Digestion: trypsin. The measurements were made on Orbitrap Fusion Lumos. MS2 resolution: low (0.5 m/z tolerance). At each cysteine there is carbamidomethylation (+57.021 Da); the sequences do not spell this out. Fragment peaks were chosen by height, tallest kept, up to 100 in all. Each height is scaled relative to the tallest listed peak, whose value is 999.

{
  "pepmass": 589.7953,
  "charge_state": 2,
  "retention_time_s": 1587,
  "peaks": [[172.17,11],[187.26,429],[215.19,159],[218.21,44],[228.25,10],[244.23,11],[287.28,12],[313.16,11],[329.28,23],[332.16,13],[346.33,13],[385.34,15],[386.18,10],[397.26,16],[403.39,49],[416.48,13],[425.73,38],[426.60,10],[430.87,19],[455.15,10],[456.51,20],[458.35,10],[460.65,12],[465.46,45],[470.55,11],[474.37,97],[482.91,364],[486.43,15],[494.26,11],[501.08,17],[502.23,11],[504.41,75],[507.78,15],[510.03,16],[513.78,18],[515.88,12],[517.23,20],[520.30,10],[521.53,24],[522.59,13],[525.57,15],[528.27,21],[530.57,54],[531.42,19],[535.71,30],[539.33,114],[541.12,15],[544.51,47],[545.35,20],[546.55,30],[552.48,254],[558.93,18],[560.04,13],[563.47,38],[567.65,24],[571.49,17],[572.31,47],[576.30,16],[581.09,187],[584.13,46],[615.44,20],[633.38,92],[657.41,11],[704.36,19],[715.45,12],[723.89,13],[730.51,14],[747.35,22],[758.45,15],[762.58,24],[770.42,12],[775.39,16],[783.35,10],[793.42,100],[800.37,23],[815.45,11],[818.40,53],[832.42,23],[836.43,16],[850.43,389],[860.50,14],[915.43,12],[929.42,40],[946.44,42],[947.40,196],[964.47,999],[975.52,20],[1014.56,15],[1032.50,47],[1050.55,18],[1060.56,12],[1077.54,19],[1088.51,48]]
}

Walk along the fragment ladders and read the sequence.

The precursor at m/z 589.7953, charge 2+, has a neutral mass of 1177.576 Da.

Here is the y series, read from the C-terminus and starting from water plus a proton (19.018):
y2 218.21: +199.19 = a gap that could be A + K/Q
y4 403.39: +185.18 = a gap that could be A + N, or G + K/Q
y5 504.41: +101.02 = T
y6 633.38: +128.97 = E
y7 793.42: +160.04 = C(+57.02)
y8 850.43: +57.01 = G
y9 964.47: +114.04 = N
How far from the last y ion to MH+? 214.11 = a gap that could be D + V, or L/I + T

Reading from the N-terminal end, the b series starts at a proton (1.007):
b2 215.19: +214.18 = a gap that could be D + V, or L/I + T
b ion 1032.50: +817.31 = an open gap
MH+ - H2O - last b ion: 128.07 = K/Q

From b 1032.50, y 218.21 and the neutral mass: 71.12 = A

The steps fix [214.18]NGCET[185.18]A(K/Q), where a mass stands for residues that they leave open.

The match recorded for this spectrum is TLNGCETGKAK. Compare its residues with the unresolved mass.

214.18: TL, 214.132 by calculation
185.18: GK, 185.116 by calculation
The peptide's calculated mass is 1177.576 Da.

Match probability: 99%
Fragment ions:
y(9)	964.47
a(2)	187.26
y(8)	850.43
y(9)^2	482.91
y(9)-17	947.40
p-18^2	581.09
b(2)	215.19
y(10)^2	539.33
y(7)	793.42
y(6)	633.38
y(5)	504.41
y(4)	403.39
b(10)	1032.50
y(2)	218.21
y(9)-18	946.44
y(8)^2	425.73
y(8)-18	832.42
b(5)-18	528.27